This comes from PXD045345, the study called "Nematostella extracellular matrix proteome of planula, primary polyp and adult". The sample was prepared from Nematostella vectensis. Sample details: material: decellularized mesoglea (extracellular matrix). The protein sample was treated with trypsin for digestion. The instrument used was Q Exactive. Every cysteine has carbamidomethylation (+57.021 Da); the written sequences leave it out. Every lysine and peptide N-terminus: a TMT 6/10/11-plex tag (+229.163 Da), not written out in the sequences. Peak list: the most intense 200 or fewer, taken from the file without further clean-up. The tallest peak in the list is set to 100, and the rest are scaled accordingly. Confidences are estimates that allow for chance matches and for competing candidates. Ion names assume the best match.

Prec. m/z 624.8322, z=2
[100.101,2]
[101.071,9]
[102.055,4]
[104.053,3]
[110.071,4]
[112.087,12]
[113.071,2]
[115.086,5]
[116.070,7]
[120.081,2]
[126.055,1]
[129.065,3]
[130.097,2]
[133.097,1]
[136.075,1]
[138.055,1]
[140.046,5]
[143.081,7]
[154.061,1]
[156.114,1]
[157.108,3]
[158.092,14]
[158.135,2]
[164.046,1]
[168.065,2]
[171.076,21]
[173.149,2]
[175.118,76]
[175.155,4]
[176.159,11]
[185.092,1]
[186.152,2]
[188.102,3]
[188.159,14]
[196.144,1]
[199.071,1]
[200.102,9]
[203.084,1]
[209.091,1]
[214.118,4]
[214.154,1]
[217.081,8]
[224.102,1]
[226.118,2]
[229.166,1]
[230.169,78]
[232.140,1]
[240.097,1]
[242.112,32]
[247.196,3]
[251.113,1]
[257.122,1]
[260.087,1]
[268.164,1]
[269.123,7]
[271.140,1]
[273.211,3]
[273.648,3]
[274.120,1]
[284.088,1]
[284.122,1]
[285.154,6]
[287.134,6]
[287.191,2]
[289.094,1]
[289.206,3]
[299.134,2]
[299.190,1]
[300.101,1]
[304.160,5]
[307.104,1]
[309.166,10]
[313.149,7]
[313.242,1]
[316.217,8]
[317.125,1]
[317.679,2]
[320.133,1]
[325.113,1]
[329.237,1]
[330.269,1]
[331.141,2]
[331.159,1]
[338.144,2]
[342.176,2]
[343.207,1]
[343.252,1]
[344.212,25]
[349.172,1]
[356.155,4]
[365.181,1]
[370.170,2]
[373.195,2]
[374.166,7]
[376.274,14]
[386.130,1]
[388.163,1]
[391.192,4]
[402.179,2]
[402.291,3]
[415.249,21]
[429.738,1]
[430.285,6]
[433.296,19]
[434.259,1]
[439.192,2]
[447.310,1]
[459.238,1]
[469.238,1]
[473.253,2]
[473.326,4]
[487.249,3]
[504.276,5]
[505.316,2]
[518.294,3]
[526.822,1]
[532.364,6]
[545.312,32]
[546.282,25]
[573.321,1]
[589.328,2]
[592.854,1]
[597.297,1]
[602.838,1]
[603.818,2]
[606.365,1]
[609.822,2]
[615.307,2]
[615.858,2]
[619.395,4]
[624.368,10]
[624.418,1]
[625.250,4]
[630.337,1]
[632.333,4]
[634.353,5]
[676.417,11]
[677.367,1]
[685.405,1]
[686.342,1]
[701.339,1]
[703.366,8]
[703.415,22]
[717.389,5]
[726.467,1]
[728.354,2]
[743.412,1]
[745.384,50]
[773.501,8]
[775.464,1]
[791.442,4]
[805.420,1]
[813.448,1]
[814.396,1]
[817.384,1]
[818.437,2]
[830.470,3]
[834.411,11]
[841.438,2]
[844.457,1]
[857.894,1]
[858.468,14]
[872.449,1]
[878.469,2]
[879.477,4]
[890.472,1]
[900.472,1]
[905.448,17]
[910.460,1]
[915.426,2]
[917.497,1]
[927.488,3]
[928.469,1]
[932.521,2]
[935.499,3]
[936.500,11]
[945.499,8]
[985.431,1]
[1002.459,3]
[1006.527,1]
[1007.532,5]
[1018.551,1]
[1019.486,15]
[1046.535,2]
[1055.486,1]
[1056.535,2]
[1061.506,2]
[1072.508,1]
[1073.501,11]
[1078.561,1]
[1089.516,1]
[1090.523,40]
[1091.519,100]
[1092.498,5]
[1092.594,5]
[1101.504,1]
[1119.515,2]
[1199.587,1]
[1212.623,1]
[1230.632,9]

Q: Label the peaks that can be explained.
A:
mz,ion
101.071,imm(Q)
102.055,imm(E)
104.053,imm(M)
112.087,imm(R-NH3)
157.108,y1-H2O
158.092,y1-NH3
175.118,y1
230.169,cleaved tag
274.120,int(AMA)
287.134,y2-NH3
304.160,y2
316.217,a1
331.141,int(MAQ)
344.212,b1
374.166,y3-NH3
391.192,y3
402.179,int(AMAQ)
415.249,b2
487.249,y4-NH3
504.276,y4
518.294,a3
615.307,y5-NH3
632.333,y5
686.342,y6-NH3
703.366,y6
717.389,a5
728.354,b5-NH3
745.384,b5
817.384,y7-NH3
830.470,a6
834.411,y7
841.438,b6-NH3
858.468,b6
905.448,y8
927.488,b7-H2O
928.469,b7-NH3
945.499,b7
1056.535,b8-H2O

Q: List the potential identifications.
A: NAMAQLSER
ID confidence: near certain, 99%
Other possibilities: none

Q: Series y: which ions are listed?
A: y1, y2, y3, y4, y5, y6, y7 and y8.

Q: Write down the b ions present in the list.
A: b1, b2, b5, b6 and b7.

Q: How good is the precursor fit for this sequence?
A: The theoretical value, m/z 624.8320, yields a relative error of +0.3 ppm.

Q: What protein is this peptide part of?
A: RNA helicase (NEMVEDRAFT_v1g121518, A7SKC5), residues 482 to 490.